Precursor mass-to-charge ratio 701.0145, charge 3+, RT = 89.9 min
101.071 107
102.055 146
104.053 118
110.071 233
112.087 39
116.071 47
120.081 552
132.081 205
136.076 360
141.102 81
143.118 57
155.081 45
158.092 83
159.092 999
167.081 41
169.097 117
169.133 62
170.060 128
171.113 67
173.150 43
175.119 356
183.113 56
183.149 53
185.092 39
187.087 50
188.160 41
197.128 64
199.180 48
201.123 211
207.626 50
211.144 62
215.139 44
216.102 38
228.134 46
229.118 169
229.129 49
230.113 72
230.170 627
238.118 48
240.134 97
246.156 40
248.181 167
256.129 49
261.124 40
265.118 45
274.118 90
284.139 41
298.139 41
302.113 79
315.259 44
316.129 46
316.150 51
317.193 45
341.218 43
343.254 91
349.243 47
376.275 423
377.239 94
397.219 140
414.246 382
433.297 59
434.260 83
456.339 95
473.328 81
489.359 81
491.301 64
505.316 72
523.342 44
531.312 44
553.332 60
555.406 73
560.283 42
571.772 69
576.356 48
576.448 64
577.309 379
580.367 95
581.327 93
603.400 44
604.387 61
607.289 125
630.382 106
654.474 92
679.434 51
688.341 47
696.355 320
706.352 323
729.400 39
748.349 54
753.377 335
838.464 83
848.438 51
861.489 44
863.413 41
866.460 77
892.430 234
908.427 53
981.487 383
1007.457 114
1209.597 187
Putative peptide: (tmt)-FGFDGLDLDWEYPAAR
Probability correct: 99%
Runners-up: nothing close
PTMs: a TMT 6/10/11-plex tag on the N-terminus
Mass error: +2.9 ppm
Intensity explained: 64%
Neutral mass: 2100.022 Da
Marked peaks: 102.06 is imm E | 112.09 is imm R-NH3 | 120.08 is imm F | 136.08 is imm Y | 141.10 is int. PA-CO | 143.12 is int. GL-CO | 158.09 is y1-NH3+ | 159.09 is imm W | 169.10 is int. PA | 171.11 is int. GL | 175.12 is y1+ | 201.12 is int. LD-CO | 207.63 is y4++ | 229.12 is int. LD | 229.13 is y2-NH3+ | 230.17 is whole tag | 240.13 is int. PAA | 246.16 is y2+ | 261.12 is int. YP | 274.12 is int. DW-CO | 302.11 is int. DW | 316.13 is int. WE | 317.19 is y3+ | 349.24 is a1+ | 377.24 is b1+ | 397.22 is y4-NH3+ | 414.25 is y4+ | 434.26 is b2+ | 553.33 is a3+ | 560.28 is y5-NH3+ | 577.31 is y5+ | 581.33 is b3+ | 688.34 is y6-H2O+ | 696.36 is b4+ | 706.35 is y6+ | 753.38 is b5+ | 838.46 is a6+ | 866.46 is b6+ | 892.43 is y7+ | 981.49 is b7+ | 1007.46 is y8+ | 1209.60 is b9+

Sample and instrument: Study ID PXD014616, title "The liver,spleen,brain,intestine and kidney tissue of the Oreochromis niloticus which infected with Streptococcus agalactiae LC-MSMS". Sample source (organism): Oreochromis niloticus niloticus. Proteolysis was carried out with trypsin. Instrument: Q Exactive (fragmentation by HCD).